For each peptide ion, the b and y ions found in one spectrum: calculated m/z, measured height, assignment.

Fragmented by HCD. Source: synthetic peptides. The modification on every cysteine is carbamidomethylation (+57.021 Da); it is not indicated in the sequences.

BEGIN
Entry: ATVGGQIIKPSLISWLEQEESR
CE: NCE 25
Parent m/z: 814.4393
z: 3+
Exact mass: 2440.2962
        mz     I(rel)        Ion
================================
   173.092       1148         b2
   175.119        637         y1
   262.151       1345         y2
   329.182        961         b4
   389.172        303       y6++
   391.194       1179         y3
   445.714        808       y7++
   514.262        710         b6
   520.236       1603         y4
   538.754       1329       y8++
   582.270        949       y9++
   583.351        917      b12++
   627.346       1499         b7
   648.295       3103         y5
   683.409       1049      b14++
   740.430       1847         b8
   776.448        512      b15++
   777.337      10000         y6
   787.396       1182      y13++
   832.990        586      b16++
   851.444       2029      y14++
   868.525        881         b9
   890.421       6797         y7
   907.986       2218      y15++
   964.528       1390      y16++
  1028.557        992      y17++
  1057.068       1383      y18++
  1076.501       3086         y8
  1085.579       5200      y19++
  1135.113       1229      y20++
  1163.533       5249         y9
  1165.694       1343        b12
  1276.617        701        y10
  1278.778       1428        b13
  1365.810        733        b14
  1573.786        891        y13
END

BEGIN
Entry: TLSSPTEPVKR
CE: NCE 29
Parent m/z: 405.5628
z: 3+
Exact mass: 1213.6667
        mz     I(rel)        Ion
================================
   175.119        817         y1
   215.139       1324         b2
   250.171        562       y4++
   302.171         70         b3
   303.214        168         y2
   314.692         68       y5++
   365.216        240       y6++
   389.203         63         b4
   402.282        217         y3
   413.743      10000       y7++
   457.259       1586       y8++
   499.335       4143         y4
   500.775       1549       y9++
   557.317         95      y10++
   628.378       1620         y5
   729.425       2234         y6
   826.478       2456         y7
END

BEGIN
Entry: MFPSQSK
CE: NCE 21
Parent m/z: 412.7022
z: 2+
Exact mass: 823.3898
        mz     I(rel)        Ion
================================
   147.113        333         y1
   234.145        257         y2
   273.648       2913       y5++
   279.116       2468         b2
   347.182        351       y6++
   449.235        282         y4
   546.288      10000         y5
   693.357        917         y6
END

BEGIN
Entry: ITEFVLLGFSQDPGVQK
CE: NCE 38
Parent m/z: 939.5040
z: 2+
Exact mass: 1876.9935
        mz     I(rel)        Ion
================================
   147.113        854         y1
   215.139        959         b2
   275.171       1068         y2
   344.182        818         b3
   374.240        608         y3
   431.261        682         y4
   491.250        889         b4
   528.314      10000         y5
   590.318        642         b5
   643.341        531         y6
   858.432        537         y8
  1062.521       1417        y10
  1175.605        760        y11
  1288.690        492        y12
END

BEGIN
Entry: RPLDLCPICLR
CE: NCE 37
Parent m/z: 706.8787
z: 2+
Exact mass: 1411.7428
        mz     I(rel)        Ion
================================
   175.119       8540         y1
   254.161        566         b2
   288.203       1235         y2
   298.182        264       b5++
   367.245        916         b3
   378.197        916       b6++
   426.723        251       b7++
   448.234        804         y3
   466.246        421       y7++
   482.272       8545         b4
   561.318        191         y4
   563.281        246       b9++
   595.356       1747         b5
   619.823        131      b10++
   628.828        511      y10++
   658.370       3418         y5
   755.387       5195         b6
   818.401       2269         y6
   852.440        214         b7
   931.485      10000         y7
   965.524       2366         b8
  1046.512       2830         y8
  1125.554       1132         b9
  1159.596       1769         y9
  1238.638        560        b10
  1256.649       5479        y10
END

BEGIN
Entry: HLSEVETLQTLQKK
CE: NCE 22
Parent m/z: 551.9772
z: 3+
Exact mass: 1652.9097
        mz     I(rel)        Ion
================================
   147.113       1057         y1
   251.150       3289         b2
   309.203        269       y5++
   373.232        743       y6++
   398.695        987       b7++
   403.266        298         y3
   429.774        886       y7++
   455.237        378       b8++
   467.225        355         b4
   480.298       1746       y8++
   516.350        760         y4
   544.819        342       y9++
   566.293       1118         b5
   569.791        381      b10++
   617.398       2075         y5
   695.336       1646         b6
   702.391      10000      y12++
   745.457       2686         y6
   758.933       4167      y13++
   796.384       1597         b7
   858.541        385         y7
   909.468        432         b8
   959.588        360         y8
END

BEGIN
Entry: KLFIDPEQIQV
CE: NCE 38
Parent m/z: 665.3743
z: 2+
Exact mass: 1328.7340
        mz     I(rel)        Ion
================================
   118.086       1126         y1
   242.186        757         b2
   246.145       2197         y2
   357.713        411       b6++
   359.229        328         y3
   389.255       1560         b3
   422.234        231       b7++
   486.263        397       b8++
   502.339       3071         b4
   617.366      10000         b5
   714.419        939         b6
   843.461       4387         b7
   971.520       5757         b8
  1084.604        896         b9
END

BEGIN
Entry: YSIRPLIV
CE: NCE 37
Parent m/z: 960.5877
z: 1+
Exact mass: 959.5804
        mz     I(rel)        Ion
================================
   231.170       2072         y2
   251.103       4082         b2
   441.307       2202         y4
   520.288      10000         b4
   710.492        787         y6
   730.425        660         b6
   797.524        906         y7
   843.509       1829         b7
END

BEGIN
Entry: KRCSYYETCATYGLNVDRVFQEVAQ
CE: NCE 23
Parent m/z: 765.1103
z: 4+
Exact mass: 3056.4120
        mz     I(rel)        Ion
================================
   147.076       6001         y1
   218.114       4653         y2
   317.182        250         y3
   446.225        255         y4
   656.298        372     b16+++
   660.279        340      b10++
   710.803        318      b11++
   779.697       1119     b19+++
   792.334        674      b12++
   820.845        615      b13++
   828.719        866     b20+++
   871.406       2354     b21+++
   877.387        752      b14++
   914.420      10000     b22+++
   934.409        495      b15++
   947.443       3162     b23+++
   971.122       1768     b24+++
  1169.041        383      b19++
  1242.575        407      b20++
  1371.126        457      b22++
END

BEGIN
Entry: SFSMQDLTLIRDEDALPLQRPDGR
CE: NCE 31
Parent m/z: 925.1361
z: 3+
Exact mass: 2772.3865
        mz     I(rel)        Ion
================================
   175.119        548         y1
   232.140      10000         y2
   235.108       1216         b2
   322.140       1559         b3
   364.694        111       y6++
   444.220        625         y4
   469.762       1609       y8++
   526.304        240       y9++
   561.823       6924      y10++
   619.336        790      y11++
   683.857       1738      y12++
   696.266        330         b6
   741.371        325      y13++
   809.350        125         b7
   826.385        139      b14++
   841.464        168         y7
   861.904        104      b15++
   875.963        171      y15++
   932.505        229      y16++
   938.517        711         y8
   983.029        184      y17++
  1039.571        416      y18++
  1097.085        316      y19++
  1136.566        165        b10
  1161.114        270      y20++
  1165.594        287      b20++
  1226.634        202      y21++
  1270.150        408      y22++
  1271.634       5059      b22++
  1292.667        197        b11
  1300.145        187      b23++
  1407.694        498        b12
  1651.763       1255        b14
  1835.884        179        b16
END

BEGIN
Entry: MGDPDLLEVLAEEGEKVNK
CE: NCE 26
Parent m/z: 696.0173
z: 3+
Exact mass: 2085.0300
        mz     I(rel)        Ion
================================
   147.113        271         y1
   189.069       1298         b2
   261.156        435         y2
   304.096       3379         b3
   360.224        301         y3
   401.149        139         b4
   488.319        233         y4
   502.256        274       y9++
   558.798        818      y10++
   608.333        457      y11++
   617.362        150         y5
   629.260        222         b6
   672.854       1054      y12++
   674.383        580         y6
   729.396       1304      y13++
   742.344        397         b7
   785.938        865      y14++
   803.426        351         y7
   843.451        884      y15++
   871.387        370         b8
   891.978      10000      y16++
   913.448        144      b17++
   932.468        576         y8
   949.491       2878      y17++
   970.455        383         b9
   970.469        383      b18++
   978.002       8633      y18++
  1003.505        894         y9
  1083.539        121        b10
  1116.589        715        y10
  1215.658        362        y11
  1344.701        183        y12
  1457.785        181        y13
END

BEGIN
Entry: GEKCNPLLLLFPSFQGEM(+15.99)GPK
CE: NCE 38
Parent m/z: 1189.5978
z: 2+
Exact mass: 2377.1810
        mz     I(rel)        Ion
================================
   147.113       1050         y1
   187.071       1232         b2
   244.166       4846         y2
   301.187       7759         y3
   315.166       2490         b3
   448.222       5005         y4
   475.197       8413         b4
   577.265       1501         y5
   589.240       8115         b5
   634.286       5132         y6
   686.293       2089         b6
   762.345       1818         y7
   799.377       3535         b7
   909.413       2269         y8
   912.461       4900         b8
  1025.545       2827         b9
  1093.498      10000        y10
  1138.629       1445        b10
  1240.567       3816        y11
  1285.697        889        b11
  1353.651       1587        y12
  1466.735       1439        y13
END